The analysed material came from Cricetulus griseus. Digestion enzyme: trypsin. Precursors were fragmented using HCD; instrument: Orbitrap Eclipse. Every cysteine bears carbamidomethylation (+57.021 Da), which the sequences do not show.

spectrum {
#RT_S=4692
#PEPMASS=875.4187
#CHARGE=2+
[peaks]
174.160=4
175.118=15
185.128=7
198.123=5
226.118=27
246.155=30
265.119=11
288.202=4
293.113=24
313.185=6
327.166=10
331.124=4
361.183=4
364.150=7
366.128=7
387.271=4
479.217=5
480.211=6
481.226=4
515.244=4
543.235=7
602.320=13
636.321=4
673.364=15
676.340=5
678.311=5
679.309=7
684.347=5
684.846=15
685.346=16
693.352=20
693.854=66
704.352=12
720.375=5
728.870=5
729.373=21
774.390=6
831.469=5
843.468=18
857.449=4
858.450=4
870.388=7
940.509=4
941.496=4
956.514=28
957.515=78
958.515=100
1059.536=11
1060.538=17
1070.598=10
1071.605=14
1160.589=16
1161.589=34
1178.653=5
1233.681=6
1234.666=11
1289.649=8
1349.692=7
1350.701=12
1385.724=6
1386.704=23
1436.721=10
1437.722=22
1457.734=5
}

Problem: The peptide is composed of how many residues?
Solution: 17 residues long.

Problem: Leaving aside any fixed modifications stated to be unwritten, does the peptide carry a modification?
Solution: Yes, specifically deamidation on Q5.

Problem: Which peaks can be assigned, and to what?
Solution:
- 175.118: y1
- 246.155: y2
- 361.183: y3
- 602.320: y6
- 673.364: y7
- 843.468: y9
- 1059.536: y11
- 1160.589: y12
- 1289.649: y13
- 1386.704: y14
- 693.854: y14^2
- 1457.734: y15
- 729.373: y15^2
- 293.113: b2
- 364.150: b3
- 636.321: y13-18^2
- 684.846: y14-18^2
- 265.119: a2
- 313.185: int LAGA
- 685.346: y14-18^2 isotope

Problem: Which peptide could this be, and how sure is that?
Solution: YEAPQ(deam)TTDGLAGALDAR (very likely, 95%)

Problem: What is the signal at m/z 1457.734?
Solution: m/z: 1457.734 | Ion: y15 | Description: the last 15 residues (APQTTDGLAGALDAR), charge 1+

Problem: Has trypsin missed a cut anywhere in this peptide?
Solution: None were missed.

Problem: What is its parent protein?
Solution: Target of Myb protein 1 isoform X1 (Tom1, A0A9J7FQP2), residues 411 to 427.

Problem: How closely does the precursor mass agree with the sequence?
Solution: The calculated m/z is 875.4181, so the error is +0.7 ppm.